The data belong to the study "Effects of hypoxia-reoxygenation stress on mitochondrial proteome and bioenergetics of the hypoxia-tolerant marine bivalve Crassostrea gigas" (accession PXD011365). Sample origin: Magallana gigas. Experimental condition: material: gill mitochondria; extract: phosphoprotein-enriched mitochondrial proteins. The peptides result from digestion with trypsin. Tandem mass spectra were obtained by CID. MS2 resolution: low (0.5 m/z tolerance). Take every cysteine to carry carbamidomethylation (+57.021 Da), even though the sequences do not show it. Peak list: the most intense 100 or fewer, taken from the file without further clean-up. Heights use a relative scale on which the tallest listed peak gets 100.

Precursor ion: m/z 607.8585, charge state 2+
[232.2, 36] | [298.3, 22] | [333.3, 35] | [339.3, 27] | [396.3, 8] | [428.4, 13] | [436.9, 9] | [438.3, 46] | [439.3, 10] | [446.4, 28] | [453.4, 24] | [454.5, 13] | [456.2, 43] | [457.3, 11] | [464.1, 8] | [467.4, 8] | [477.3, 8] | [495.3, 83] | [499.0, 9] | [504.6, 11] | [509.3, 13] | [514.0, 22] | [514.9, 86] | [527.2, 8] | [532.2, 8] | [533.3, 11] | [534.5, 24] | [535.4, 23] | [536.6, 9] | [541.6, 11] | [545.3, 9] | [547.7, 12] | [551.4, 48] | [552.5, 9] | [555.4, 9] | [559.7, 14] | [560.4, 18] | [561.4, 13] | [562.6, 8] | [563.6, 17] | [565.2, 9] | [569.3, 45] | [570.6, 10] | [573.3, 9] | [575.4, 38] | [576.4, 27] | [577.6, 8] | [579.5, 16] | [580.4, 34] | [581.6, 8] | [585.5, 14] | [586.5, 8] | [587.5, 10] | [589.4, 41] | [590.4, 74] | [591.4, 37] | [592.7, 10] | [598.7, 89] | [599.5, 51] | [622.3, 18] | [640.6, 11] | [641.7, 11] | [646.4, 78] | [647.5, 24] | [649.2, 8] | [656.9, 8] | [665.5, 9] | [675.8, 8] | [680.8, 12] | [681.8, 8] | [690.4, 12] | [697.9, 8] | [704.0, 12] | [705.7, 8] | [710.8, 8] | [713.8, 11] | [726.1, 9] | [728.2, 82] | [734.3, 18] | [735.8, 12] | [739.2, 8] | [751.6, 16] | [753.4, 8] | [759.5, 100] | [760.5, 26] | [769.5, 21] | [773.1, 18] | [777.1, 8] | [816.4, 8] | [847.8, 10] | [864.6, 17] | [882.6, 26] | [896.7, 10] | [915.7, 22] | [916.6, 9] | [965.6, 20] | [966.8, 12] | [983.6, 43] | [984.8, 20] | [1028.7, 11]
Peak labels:
759.5,y7
598.7,precursor-H2O 2+
514.9,y10 2+
646.4,y6
438.3,b5-H2O
569.3,b6
983.6,b10
456.2,b5
575.4,y5
232.2,y2
333.3,y3
446.4,y4
339.3,b4-H2O
760.5,y7 13C
882.6,b9
647.5,y6 13C
915.7,y9
769.5,b8
984.8,b10 13C
965.6,b10-H2O
864.6,b9-H2O
428.4,a5
966.8,b10-H2O 13C
1028.7,y10
457.3,b5 13C
439.3,b5-H2O 13C
916.6,y9 13C
Likeliest peptide: SVLGVLAELTGR
Estimated confidence: almost certain, 99%
Modified residues: none; Formula: C53H95N15O17; Precursor mass error: -0.5 ppm; Share of listed intensity explained: 44%; Bond coverage: 8 of 11; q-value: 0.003; Organism: Magallana gigas; Residues whose order the peaks leave open: S1-V2, G4-V5, G11-R12